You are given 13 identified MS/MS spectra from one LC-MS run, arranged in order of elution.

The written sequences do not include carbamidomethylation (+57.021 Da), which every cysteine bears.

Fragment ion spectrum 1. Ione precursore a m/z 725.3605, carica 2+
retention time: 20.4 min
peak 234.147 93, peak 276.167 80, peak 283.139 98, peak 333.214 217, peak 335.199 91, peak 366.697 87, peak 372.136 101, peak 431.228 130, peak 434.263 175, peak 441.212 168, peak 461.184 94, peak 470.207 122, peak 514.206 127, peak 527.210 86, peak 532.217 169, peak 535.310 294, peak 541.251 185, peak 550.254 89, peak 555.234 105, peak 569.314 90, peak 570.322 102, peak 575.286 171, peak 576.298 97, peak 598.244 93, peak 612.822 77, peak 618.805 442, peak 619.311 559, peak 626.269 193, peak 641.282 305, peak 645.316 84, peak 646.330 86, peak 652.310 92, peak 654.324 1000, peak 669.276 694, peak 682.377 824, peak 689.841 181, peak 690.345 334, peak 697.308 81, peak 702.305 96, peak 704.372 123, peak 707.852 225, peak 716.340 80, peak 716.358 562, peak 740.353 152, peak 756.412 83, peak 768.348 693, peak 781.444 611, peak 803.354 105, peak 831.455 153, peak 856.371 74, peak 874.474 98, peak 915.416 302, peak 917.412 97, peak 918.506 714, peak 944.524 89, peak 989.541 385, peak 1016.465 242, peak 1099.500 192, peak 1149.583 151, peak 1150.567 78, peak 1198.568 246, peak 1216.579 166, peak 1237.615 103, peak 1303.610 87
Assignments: 234.147: y2 +SK | 333.214: y3 +V | 434.263: y4 +T | 535.310: y5 +T | 682.377: y6 +F | 781.444: y7 +V | 918.506: y8 +H | 989.541: y9 +A | 1149.583: y10 +C | 575.286: y10^2 | 618.805: y11^2 +S | 654.324: y12^2 +A | 689.841: y13^2 +A | 461.184: b5 | 532.217: b6 +A | 669.276: b7 +H | 768.348: b8 +V | 915.416: b9 +F | 1016.465: b10 +T | 1216.579: b12 +TV | 1303.610: b13 +S | 652.310: b13^2 | 645.316: y12-H2O^2 | 283.139: b4-H2O | 514.206: b6-H2O | 1099.500: b11-H2O | 550.254: b11-H2O^2 | 1198.568: b12-H2O | 641.282: a7 | 740.353: a8 | 716.358: p-H2O^2 | 619.311: y11^2 M+1
Call: AAASCAHVFTTVSK
Conf.: secure
Elemental formula: C62H100N18O20S | Calculated monoisotopic mass: 1448.7082 Da | Explained intensity: 73% | Backbone bonds with an ion: 13 of 13 | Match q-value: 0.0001

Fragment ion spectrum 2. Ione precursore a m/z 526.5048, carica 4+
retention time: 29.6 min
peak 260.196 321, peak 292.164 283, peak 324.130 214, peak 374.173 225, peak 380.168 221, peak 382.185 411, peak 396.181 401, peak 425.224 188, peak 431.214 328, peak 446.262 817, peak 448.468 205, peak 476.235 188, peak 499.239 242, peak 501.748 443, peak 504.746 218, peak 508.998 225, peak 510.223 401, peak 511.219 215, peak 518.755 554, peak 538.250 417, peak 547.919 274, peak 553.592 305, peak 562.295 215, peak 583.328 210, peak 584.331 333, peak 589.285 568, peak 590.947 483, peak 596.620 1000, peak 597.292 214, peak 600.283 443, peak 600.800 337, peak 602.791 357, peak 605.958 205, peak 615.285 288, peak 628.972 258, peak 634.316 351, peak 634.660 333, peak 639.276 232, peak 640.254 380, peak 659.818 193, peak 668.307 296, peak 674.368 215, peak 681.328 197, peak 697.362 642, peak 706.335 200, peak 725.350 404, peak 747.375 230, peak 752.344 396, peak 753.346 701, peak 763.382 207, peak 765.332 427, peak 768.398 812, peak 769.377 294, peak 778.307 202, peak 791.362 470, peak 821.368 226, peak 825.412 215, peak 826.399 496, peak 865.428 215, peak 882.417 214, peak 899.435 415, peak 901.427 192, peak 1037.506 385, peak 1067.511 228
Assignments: 260.196: y2 +LK | 446.262: y4 +GE | 583.328: y5 +H | 292.164: y5^2 | 697.362: y6 +N | 768.398: y7 +A | 899.435: y8 +M | 518.755: y9^2 +H | 600.283: y10^2 +Y | 725.350: y12^2 +HL | 596.620: y15^3 +HNS | 634.316: y16^3 +L | 791.362: b7 | 396.181: b7^2 | 1067.511: b9 +LY | 602.791: b10^2 +H | 668.307: b11^2 +M | 615.285: b16^3 | 882.417: y8-NH3 | 752.344: b13-NH3^2 | 324.130: internal HGE | 380.168: internal ANHG
Call: AMLHNSHLYHMANHGELK
Conf.: secure
Elemental formula: C91H139N29O25S2 | Calculated monoisotopic mass: 2101.9938 Da | Explained intensity: 43% | Backbone bonds with an ion: 12 of 17 | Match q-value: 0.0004

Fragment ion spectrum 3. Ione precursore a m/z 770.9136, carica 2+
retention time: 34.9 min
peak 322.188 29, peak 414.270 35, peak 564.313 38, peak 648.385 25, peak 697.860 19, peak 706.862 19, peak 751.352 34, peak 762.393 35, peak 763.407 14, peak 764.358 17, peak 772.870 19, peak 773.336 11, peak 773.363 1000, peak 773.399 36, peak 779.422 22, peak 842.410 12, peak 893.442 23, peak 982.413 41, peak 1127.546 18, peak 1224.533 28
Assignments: 414.270: y4 | 648.385: y6 +PH | 779.422: y7 +M | 706.862: y12^2 | 762.393: b6 | 893.442: b7 +M | 1127.546: b9 +PH | 697.860: b12^2 +PGL
Call: KVNCFLMPHPGLK
Conf.: probable
Elemental formula: C70H113N19O16S2 | Calculated monoisotopic mass: 1539.8054 Da | Explained intensity: 13% | Backbone bonds with an ion: 5 of 12 | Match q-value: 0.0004

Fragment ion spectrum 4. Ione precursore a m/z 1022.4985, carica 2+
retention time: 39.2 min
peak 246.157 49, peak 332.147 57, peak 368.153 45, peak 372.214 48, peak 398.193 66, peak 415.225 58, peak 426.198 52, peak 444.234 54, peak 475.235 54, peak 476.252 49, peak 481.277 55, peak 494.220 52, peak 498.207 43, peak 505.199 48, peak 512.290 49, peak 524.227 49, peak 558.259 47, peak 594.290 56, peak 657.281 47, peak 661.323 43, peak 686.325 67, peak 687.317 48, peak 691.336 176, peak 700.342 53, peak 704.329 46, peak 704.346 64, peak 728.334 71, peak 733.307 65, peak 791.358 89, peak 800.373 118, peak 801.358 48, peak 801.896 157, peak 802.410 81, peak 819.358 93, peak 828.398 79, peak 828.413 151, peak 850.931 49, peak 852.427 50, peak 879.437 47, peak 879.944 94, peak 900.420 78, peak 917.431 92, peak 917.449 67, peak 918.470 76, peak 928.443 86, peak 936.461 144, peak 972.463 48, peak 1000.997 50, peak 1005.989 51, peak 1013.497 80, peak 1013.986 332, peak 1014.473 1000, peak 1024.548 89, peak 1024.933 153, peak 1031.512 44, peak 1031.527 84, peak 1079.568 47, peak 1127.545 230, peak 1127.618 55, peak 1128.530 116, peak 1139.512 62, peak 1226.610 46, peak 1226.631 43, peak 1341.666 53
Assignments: 246.157: y2 +AR | 476.252: y4 +ET | 691.336: y6 +NT | 828.398: y7 +H | 1014.473: y9 +GE | 1127.545: y10 +I | 1226.610: y11 +V | 850.931: y15^2 | 879.437: y16^2 +G | 936.461: y17^2 +N | 704.329: b7 | 917.449: b9 +NV | 426.198: b5-NH3 | 686.325: b7-H2O | 687.317: b7-NH3 | 800.373: b8-H2O | 801.358: b8-NH3 | 900.420: b9-NH3 | 1013.497: p-H2O^2 | 1013.986: p-NH3^2 | 332.147: internal TET | 475.235: internal VNFN | 879.944: y16^2 M+1
Call: TANGVNFNVIGEHNTETAR
Conf.: secure
Elemental formula: C85H134N28O31 | Calculated monoisotopic mass: 2042.9770 Da | Explained intensity: 52% | Backbone bonds with an ion: 11 of 18 | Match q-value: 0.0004

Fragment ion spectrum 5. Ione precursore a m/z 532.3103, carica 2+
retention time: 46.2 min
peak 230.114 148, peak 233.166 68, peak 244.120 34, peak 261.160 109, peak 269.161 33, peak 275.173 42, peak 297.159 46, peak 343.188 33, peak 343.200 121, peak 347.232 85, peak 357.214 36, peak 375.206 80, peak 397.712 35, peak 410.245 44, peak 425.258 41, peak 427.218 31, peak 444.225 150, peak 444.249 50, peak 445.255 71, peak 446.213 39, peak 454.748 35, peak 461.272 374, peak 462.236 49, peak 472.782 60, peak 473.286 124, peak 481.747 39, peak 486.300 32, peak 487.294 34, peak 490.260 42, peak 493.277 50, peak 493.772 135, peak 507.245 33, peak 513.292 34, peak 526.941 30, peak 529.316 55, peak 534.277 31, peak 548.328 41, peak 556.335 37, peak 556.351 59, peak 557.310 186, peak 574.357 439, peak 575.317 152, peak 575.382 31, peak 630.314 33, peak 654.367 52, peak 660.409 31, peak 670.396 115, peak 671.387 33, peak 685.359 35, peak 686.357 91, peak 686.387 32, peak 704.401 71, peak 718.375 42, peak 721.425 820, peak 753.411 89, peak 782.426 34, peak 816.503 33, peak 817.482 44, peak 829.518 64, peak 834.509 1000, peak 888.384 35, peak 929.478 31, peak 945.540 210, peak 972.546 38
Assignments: 347.232: y3 +SIK | 461.272: y4 +N | 574.357: y5 +I | 721.425: y6 +F | 834.509: y7 +L | 230.114: b2 +TQ | 343.200: b3 +L | 490.260: b4 +F | 444.249: y4-NH3 | 556.351: y5-H2O | 704.401: y6-NH3 | 816.503: y7-H2O | 817.482: y7-NH3 | 945.540: y8-NH3 | 472.782: y8-H2O^2 | 233.166: internal LF-CO | 261.160: internal LF | 375.206: internal FIN | 462.236: internal FINS
Call: TQLFINSIK
Conf.: secure
Elemental formula: C49H82N12O14 | Calculated monoisotopic mass: 1062.6073 Da | Explained intensity: 61% | Backbone bonds with an ion: 5 of 8 | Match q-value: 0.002

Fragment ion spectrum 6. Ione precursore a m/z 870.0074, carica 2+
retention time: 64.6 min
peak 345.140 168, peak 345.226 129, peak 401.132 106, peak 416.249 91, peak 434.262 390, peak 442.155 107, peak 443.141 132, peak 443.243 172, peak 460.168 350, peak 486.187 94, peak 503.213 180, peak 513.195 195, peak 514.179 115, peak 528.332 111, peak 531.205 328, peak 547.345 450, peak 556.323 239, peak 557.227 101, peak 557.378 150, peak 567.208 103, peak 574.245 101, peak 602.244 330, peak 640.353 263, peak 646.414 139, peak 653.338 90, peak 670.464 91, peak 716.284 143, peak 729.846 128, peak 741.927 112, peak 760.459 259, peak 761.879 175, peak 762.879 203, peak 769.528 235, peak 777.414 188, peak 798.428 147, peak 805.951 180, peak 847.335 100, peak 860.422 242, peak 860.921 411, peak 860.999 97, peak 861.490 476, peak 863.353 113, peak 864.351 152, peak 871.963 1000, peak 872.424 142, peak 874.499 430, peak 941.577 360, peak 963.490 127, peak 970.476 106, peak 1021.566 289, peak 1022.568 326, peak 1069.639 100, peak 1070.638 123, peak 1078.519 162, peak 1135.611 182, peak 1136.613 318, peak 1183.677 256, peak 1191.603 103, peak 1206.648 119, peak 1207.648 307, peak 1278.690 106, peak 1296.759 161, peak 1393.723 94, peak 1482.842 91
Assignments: 345.226: y3 +GLR | 557.378: y5 +LV | 670.464: y6 +I | 769.528: y7 +V | 941.577: y9 +GD | 1069.639: y10 +Q | 1183.677: y11 +N | 1296.759: y12 +I | 1482.842: y13 +W | 741.927: y13^2 | 805.951: y14^2 +Q | 443.243: b3 +KQW | 556.323: b4 +I | 798.428: b6 +NQ | 970.476: b8 +GD | 434.262: y8-NH3^2 | 653.338: b5-NH3 | 1278.690: b11-NH3 | 528.332: a4 | 860.999: p-H2O^2 | 861.490: p-NH3^2 | 1070.638: y10 M+1
Call: KQWINQGDVILVGLR
Conf.: secure
Elemental formula: C79H131N23O21 | Calculated monoisotopic mass: 1737.9890 Da | Explained intensity: 30% | Backbone bonds with an ion: 10 of 14 | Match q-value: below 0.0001
Apparently also in the isolation window: VDFWLDWHHTNLR (2+, m/z 869.93): 640.353: y5 | 777.414: y6 | 963.490: y7 | 1078.519: y8 | 1191.603: y9

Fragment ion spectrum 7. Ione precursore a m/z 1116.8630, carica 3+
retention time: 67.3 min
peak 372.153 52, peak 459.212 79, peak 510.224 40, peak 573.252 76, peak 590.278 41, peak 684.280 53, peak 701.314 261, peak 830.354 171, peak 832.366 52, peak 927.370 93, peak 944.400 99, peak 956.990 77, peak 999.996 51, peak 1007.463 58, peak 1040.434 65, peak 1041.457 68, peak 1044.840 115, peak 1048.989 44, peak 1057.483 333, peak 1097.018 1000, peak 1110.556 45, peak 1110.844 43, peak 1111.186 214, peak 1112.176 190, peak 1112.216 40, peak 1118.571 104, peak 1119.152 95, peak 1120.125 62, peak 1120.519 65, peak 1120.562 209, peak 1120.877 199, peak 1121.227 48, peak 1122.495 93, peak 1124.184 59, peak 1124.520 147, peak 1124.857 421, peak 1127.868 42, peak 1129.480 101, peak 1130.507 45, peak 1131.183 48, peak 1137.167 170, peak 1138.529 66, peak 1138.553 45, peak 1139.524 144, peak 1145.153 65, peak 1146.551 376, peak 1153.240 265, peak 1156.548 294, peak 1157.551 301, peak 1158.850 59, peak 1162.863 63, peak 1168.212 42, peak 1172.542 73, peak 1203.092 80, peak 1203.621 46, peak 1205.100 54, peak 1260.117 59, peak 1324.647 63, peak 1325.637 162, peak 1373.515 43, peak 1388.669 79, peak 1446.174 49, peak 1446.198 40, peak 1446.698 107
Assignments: 1097.018: y19^2 | 1146.551: y20^2 +V | 1203.092: y21^2 +I | 1260.117: y22^2 +N | 1324.647: y23^2 +E | 1388.669: y24^2 +Q | 1044.840: y27^3 +LEN | 459.212: b4 | 573.252: b5 +N | 701.314: b6 +Q | 830.354: b7 +E | 944.400: b8 +N | 1057.483: b9 +I | 1156.548: b10 +V | 684.280: b6-NH3 | 927.370: b8-NH3 | 1138.529: b10-H2O | 1139.524: b10-NH3 | 1111.186: p-NH3^3 | 372.153: internal ENQ | 1157.551: b10 M+1
Call: SELENQENIVPDYSLSQSTLMDHSQLSQR
Conf.: probable
Elemental formula: C139H222N40O54S | Calculated monoisotopic mass: 3347.5576 Da | Explained intensity: 51% | Backbone bonds with an ion: 8 of 28 | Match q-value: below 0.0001

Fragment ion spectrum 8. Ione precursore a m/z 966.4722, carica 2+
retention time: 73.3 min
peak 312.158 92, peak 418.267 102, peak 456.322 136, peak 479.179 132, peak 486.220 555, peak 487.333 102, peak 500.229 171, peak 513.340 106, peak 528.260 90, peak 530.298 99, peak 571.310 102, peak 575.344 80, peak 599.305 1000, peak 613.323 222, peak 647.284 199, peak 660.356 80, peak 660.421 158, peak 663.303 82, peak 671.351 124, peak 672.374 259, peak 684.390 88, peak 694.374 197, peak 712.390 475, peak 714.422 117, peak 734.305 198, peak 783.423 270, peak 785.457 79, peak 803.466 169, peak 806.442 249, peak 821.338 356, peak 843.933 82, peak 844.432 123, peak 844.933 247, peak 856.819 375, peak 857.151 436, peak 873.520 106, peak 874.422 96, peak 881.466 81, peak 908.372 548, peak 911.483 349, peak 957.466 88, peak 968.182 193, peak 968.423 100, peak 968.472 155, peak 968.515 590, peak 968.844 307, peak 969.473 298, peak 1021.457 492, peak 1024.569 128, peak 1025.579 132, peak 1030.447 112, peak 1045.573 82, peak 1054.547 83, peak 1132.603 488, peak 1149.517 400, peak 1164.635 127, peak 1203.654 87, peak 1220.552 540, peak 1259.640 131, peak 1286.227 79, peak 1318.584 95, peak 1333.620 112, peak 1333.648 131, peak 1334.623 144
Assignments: 1149.517: y10 | 1220.552: y11 +A | 1333.648: y12 +I | 486.220: b5 | 599.305: b6 +L | 712.390: b7 +I | 783.423: b8 +A | 911.483: b9 +Q | 1024.569: b10 +L | 694.374: b7-H2O | 571.310: a6 | 684.390: a7 | 957.466: p-H2O^2 | 1025.579: b10 M+1
Call: AEVDALIAQLSSSQENEK
Conf.: probable
Elemental formula: C80H134N22O33 | Calculated monoisotopic mass: 1930.9484 Da | Explained intensity: 33% | Backbone bonds with an ion: 6 of 17 | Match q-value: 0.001

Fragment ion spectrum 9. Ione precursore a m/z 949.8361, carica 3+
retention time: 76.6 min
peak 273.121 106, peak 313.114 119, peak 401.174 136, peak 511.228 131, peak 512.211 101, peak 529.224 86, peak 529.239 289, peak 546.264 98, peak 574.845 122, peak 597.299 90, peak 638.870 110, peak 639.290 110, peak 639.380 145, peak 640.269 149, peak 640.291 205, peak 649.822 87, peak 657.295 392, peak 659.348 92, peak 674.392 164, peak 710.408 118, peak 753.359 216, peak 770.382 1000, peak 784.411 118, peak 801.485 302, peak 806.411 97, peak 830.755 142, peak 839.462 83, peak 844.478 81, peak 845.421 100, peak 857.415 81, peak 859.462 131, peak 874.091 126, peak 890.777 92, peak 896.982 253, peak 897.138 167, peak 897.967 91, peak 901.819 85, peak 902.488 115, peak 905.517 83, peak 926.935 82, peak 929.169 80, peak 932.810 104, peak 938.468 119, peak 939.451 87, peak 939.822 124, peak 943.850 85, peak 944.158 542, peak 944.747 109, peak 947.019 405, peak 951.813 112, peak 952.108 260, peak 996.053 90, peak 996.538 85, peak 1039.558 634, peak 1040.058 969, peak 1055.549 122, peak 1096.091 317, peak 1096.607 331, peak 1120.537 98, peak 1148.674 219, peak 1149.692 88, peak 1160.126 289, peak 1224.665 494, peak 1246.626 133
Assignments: 801.485: y7 | 1148.674: y10 +PHI | 574.845: y10^2 | 638.870: y11^2 +Q | 674.392: y12^2 +A | 839.462: y15^2 +QMA | 896.982: y16^2 +D | 996.053: y18^2 +VV | 1039.558: y19^2 +S | 1096.091: y20^2 +I | 1160.126: y21^2 +Q | 901.819: y25^3 | 273.121: b4 | 401.174: b5 +Q | 529.239: b6 +Q | 657.295: b7 +Q | 770.382: b8 +I | 857.415: b9 +S | 1055.549: b11 +VV | 511.228: b6-H2O | 512.211: b6-NH3 | 639.290: b7-H2O | 640.269: b7-NH3 | 753.359: b8-NH3 | 938.468: b10-H2O | 939.451: b10-NH3 | 944.158: p-NH3^3 | 1040.058: y19^2 M+1
Call: SGGAQQQISVVDQMAAQPHIPYAILPK
Conf.: probable
Elemental formula: C126H203N35O38S | Calculated monoisotopic mass: 2846.4749 Da | Explained intensity: 59% | Backbone bonds with an ion: 13 of 26 | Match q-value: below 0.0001

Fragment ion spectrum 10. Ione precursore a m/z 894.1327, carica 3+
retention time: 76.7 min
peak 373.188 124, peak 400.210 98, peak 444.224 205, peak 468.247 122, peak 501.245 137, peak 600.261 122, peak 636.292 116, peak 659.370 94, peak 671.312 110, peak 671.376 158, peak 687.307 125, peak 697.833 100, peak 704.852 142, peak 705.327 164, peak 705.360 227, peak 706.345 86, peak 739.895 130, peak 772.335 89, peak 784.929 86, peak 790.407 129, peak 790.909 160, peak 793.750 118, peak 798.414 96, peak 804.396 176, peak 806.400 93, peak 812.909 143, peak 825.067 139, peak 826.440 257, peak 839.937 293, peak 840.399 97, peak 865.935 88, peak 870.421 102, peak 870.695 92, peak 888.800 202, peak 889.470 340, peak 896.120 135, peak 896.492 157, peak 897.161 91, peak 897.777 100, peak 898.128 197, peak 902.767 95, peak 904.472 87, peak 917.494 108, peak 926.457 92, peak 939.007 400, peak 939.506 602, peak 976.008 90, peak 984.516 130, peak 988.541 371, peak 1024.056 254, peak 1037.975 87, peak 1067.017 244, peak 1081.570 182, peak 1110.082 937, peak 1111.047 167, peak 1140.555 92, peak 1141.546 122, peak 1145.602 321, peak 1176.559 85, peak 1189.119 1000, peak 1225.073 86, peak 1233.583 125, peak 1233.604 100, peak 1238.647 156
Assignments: 790.407: y14^2 | 839.937: y15^2 +V | 889.470: y16^2 +V | 939.007: y17^2 +V | 988.541: y18^2 +V | 1024.056: y19^2 +A | 1081.570: y20^2 +D | 1110.082: y21^2 +G | 1145.602: y22^2 +A | 1189.119: y23^2 +S | 1238.647: y24^2 +V | 705.327: b8 | 804.396: b9 +V | 373.188: b4-H2O | 444.224: b5-H2O | 501.245: b6-H2O | 687.307: b8-H2O | 984.516: b11-H2O | 400.210: internal GWR | 790.909: y14^2 M+1 | 939.506: y17^2 M+1
Call: GFVSAGDAVVVVTGWRPGYGTTNTLR
Conf.: probable
Elemental formula: C120H186N34O36 | Calculated monoisotopic mass: 2679.3769 Da | Explained intensity: 54% | Backbone bonds with an ion: 11 of 25 | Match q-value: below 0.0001

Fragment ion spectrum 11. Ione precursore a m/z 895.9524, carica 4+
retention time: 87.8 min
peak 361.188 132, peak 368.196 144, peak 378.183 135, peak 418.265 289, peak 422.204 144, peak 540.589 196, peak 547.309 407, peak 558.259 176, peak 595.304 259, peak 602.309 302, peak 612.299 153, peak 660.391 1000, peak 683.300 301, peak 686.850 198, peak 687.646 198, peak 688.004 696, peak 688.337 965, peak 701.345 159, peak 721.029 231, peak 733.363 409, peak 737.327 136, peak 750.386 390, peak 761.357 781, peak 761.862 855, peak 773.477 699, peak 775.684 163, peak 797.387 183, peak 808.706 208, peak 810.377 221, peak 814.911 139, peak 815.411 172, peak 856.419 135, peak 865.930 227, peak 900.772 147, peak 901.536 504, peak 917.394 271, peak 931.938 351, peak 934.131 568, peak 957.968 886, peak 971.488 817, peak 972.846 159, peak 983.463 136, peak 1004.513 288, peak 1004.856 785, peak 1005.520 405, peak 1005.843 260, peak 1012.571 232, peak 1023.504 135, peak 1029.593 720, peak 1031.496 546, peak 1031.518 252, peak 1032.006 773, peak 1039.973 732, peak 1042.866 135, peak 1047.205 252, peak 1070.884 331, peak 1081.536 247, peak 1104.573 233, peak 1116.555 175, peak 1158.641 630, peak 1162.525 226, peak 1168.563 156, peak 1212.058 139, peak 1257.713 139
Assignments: 418.265: y4 | 547.309: y5 +E | 660.391: y6 +L | 773.477: y7 +I | 901.536: y8 +Q | 1029.593: y9 +Q | 1158.641: y10 +E | 1257.713: y11 +V | 368.196: b4 | 683.300: b7 +AED | 1162.525: b22^2 | 1212.058: b23^2 +V | 1012.571: y9-NH3 | 422.204: b5-NH3 | 558.259: internal PPFTD
Call: GPVNAEDFAPIHADAPPFTDM(+15.99)NVEQQILETGIK
Conf.: probable
Elemental formula: C158H242N40O53S | Calculated monoisotopic mass: 3579.7192 Da | Explained intensity: 26% | Backbone bonds with an ion: 10 of 32 | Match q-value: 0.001

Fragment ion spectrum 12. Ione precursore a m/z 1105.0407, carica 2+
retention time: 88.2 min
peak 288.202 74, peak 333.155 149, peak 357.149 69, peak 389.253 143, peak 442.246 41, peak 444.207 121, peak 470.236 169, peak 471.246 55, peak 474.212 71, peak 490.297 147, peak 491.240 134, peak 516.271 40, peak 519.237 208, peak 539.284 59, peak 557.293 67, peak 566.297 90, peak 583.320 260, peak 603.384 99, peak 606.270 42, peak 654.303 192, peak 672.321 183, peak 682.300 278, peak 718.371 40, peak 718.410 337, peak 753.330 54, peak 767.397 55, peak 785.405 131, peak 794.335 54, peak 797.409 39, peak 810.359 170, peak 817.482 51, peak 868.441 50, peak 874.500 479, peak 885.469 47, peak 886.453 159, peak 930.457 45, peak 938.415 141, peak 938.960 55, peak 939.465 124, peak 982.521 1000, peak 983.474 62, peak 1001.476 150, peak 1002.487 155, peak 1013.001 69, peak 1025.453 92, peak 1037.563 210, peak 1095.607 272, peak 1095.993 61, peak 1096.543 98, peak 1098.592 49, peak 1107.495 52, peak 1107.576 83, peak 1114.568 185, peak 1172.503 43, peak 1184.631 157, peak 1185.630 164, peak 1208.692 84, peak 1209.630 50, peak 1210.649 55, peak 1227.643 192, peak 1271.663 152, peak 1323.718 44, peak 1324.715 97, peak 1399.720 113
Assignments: 288.202: y2 +LR | 389.253: y3 +T | 490.297: y4 +T | 603.384: y5 +L | 718.410: y6 +D | 817.482: y7 +V | 874.500: y8 +G | 1037.563: y9 +Y | 1184.631: y10 +F | 1271.663: y11 +S | 1399.720: y12 +Q | 938.960: y15^2 +WYQ | 333.155: b3 +ANF | 519.237: b4 +W | 682.300: b5 +Y | 810.359: b6 +Q | 938.415: b7 +Q | 1025.453: b8 +S | 1172.503: b9 +F | 930.457: y15-NH3^2 | 491.240: a4 | 654.303: a5 | 606.270: internal WYQQ | 1185.630: y10 M+1
Call: ANFWYQQSFYGVDLTTLR
Conf.: secure
Elemental formula: C104H145N25O29 | Calculated monoisotopic mass: 2208.0640 Da | Explained intensity: 44% | Backbone bonds with an ion: 14 of 17 | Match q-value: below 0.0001

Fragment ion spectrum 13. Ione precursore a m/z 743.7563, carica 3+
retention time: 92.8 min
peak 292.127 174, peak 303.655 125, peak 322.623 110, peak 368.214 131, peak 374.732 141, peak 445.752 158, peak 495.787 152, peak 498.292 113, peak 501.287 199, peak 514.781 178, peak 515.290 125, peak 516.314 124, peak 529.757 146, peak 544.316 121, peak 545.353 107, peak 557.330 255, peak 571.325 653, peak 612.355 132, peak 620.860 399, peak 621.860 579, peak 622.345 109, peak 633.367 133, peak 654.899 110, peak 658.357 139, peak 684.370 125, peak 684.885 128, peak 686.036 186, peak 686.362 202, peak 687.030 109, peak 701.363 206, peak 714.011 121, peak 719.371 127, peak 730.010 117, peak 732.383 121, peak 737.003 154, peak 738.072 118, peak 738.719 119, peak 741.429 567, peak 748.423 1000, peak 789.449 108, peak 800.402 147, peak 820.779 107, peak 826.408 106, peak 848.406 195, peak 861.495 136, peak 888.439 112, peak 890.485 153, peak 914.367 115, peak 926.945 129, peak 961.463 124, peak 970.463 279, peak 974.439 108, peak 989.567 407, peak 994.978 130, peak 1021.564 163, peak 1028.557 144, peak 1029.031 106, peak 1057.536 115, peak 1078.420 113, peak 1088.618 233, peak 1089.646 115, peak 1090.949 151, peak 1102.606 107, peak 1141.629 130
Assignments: 748.423: y6 | 861.495: y7 +L | 989.567: y8 +Q | 1088.618: y9 +V | 658.357: b5 | 1028.557: b8 +LEQ | 514.781: b8^2 | 1141.629: b9 +L | 571.325: b9^2 | 620.860: b10^2 +V | 684.885: b11^2 +Q | 741.429: b12^2 +L | 633.367: y5-H2O | 890.485: y15-H2O^2 | 738.072: p-NH3^3
Call: KRFPELEQLVQLPLDYLK
Conf.: probable
Elemental formula: C105H169N25O28 | Calculated monoisotopic mass: 2228.2569 Da | Explained intensity: 38% | Backbone bonds with an ion: 6 of 17 | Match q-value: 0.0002

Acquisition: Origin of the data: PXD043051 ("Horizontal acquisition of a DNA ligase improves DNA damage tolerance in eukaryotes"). The material is from Adineta vaga. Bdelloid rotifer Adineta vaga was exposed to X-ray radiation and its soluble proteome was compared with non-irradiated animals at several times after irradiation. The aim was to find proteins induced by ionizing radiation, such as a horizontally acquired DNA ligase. Sample details: material: whole animal soluble protein extract. The digest was prepared with trypsin. These spectra were measured on timsTOF Pro.